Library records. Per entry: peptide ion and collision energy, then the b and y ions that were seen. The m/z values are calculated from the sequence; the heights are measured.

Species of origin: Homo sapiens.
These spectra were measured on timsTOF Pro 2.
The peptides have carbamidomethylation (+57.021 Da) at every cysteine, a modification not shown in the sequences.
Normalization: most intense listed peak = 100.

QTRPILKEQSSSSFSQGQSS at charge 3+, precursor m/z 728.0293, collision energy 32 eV
1039.019:25 (b19(2+))
995.503:70 (b18(2+))
931.474:95 (b17(2+))
914.385:58 (y9)
902.963:96 (b16(2+))
838.934:100 (b15(2+))
837.531:40 (b7)
827.353:9 (y8)
795.418:88 (b14(2+))
740.321:44 (y7)
721.884:65 (b13(2+))
709.436:64 (b6)
678.367:60 (b12(2+))
596.352:60 (b5)
593.253:57 (y6)
547.819:96 (b9(2+))
506.221:38 (y5)
483.790:77 (b8(2+))
386.215:71 (b3)

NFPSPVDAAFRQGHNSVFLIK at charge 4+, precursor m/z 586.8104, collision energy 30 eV
993.531:88 (y18(2+))
950.015:59 (y17(2+))
912.942:100 (b17(2+))
901.489:95 (y16(2+))
851.955:74 (y15(2+))
820.493:62 (y7)
794.441:65 (y14(2+))
758.923:81 (y13(2+))
706.450:75 (y6)
619.418:85 (y5)
543.256:69 (b5)
373.281:52 (y3)

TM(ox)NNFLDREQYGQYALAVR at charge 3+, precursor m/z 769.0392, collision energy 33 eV
1613.701:20 (b13)
1428.621:30 (b11)
1297.654:28 (y11)
1265.558:31 (b10)
1137.499:49 (b9)
1065.999:35 (b18(2+))
1040.552:16 (y9)
1029.014:70 (y17(2+))
1008.457:24 (b8)
971.992:36 (y16(2+))
914.971:38 (y15(2+))
877.489:49 (y8)
852.356:37 (b7)
841.436:53 (y14(2+))
820.468:46 (y7)
807.354:9 (b13(2+))
784.894:44 (y13(2+))
743.325:64 (b12(2+))
737.329:36 (b6)
692.409:56 (y6)
649.330:63 (y11(2+))
633.283:42 (b10(2+))
624.245:39 (b5)
584.809:37 (y10(2+))
569.253:62 (b9(2+))
529.346:64 (y5)
477.176:100 (b4)
458.309:43 (y4)
439.248:66 (y8(2+))
363.133:18 (b3)
345.224:40 (y3)
249.090:8 (b2)

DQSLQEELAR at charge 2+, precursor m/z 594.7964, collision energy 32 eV
945.500:69 (y8)
943.437:14 (b8)
858.468:36 (y7)
830.353:8 (b7)
745.384:100 (y6)
701.310:4 (b6)
617.325:16 (y5)
572.267:9 (b5)
488.283:11 (y4)
444.209:8 (b4)
359.240:38 (y3)
331.125:13 (b3)

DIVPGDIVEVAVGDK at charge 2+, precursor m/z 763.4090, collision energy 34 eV
1297.700:10 (y13)
1198.631:67 (y12)
1108.589:50 (b11)
1101.579:24 (y11)
1044.557:25 (y10)
929.530:59 (y9)
816.446:95 (y8)
809.440:65 (b8)
717.378:77 (y7)
710.372:54 (b7)
597.288:23 (b6)
588.335:61 (y6)
489.267:83 (y5)
482.261:100 (b5)
418.230:50 (y4)
328.187:41 (b3)
319.161:25 (y3)

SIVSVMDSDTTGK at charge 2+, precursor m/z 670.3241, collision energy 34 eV
1139.525:15 (y11)
1040.456:33 (y10)
953.424:37 (y9)
854.356:100 (y8)
819.392:23 (b8)
732.360:40 (b7)
723.316:48 (y7)
608.289:42 (y6)
521.257:16 (y5)
387.224:47 (b4)
305.182:36 (y3)

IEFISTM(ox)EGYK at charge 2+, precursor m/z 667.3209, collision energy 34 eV
1091.508:49 (y9)
944.439:74 (y8)
831.355:22 (y7)
744.323:58 (y6)
643.276:18 (y5)
590.318:62 (b5)
496.240:20 (y4)
390.202:43 (b3)
243.134:100 (b2)

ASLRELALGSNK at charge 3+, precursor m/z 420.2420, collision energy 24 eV
831.457:9 (y8)
741.425:90 (b7)
670.388:77 (b6)
594.341:100 (y11(2+))
589.330:44 (y6)
557.304:56 (b5)
550.825:64 (y10(2+))
518.293:80 (y5)
494.283:9 (y9(2+))
428.262:63 (b4)
405.209:70 (y4)
261.156:53 (y2)

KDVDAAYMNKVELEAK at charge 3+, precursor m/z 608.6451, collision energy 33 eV
1580.799:9 (y14)
1295.666:25 (y11)
1136.541:53 (b10)
1061.566:25 (y9)
1008.445:60 (b9)
930.525:59 (y8)
848.417:51 (y15(2+))
816.483:58 (y7)
803.893:57 (b14(2+))
763.362:57 (b7)
688.388:57 (y6)
683.855:9 (y12(2+))
600.299:100 (b6)
589.319:68 (y5)
529.262:64 (b5)
465.766:74 (y8(2+))
460.277:9 (y4)
347.193:92 (y3)
218.150:52 (y2)